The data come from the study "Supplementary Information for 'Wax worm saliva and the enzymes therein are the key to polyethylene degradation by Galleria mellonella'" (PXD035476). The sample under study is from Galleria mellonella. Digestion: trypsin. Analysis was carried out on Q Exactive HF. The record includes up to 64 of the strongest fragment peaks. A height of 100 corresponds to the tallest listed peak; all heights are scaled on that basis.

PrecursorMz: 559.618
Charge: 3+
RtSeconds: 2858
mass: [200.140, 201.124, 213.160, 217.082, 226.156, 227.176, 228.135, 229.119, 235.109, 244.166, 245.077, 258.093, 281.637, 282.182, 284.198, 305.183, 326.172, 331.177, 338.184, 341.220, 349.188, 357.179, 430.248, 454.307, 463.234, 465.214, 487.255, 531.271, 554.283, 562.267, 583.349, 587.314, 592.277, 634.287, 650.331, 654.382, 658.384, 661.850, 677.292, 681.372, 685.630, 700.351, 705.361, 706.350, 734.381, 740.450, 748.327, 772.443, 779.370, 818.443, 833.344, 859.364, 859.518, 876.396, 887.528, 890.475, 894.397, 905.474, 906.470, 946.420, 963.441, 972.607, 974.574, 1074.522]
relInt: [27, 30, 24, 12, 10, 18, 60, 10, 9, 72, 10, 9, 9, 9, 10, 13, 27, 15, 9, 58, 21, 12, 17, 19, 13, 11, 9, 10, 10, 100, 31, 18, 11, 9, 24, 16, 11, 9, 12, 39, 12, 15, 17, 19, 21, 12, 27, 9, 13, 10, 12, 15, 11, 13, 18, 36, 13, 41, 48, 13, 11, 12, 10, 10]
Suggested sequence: [Carbamidomethyl]-VAILEAFQADPC[Carbamidomethyl]SAK
Assignment confidence: fair, 75%
Next best: anything else, speculative, 25%
Precursor neutral mass: 1675.832 Da
Fragment ions:
y3: 305.183
y4: 465.214
y5: 562.267
y5++: 281.637
y6: 677.292
y7: 748.327
y8: 876.396
b2: 228.135
b3: 341.220
b4: 454.307
b5: 583.349
b6: 654.382
y2-NH3: 201.124
y8-NH3: 859.364
a2: 200.140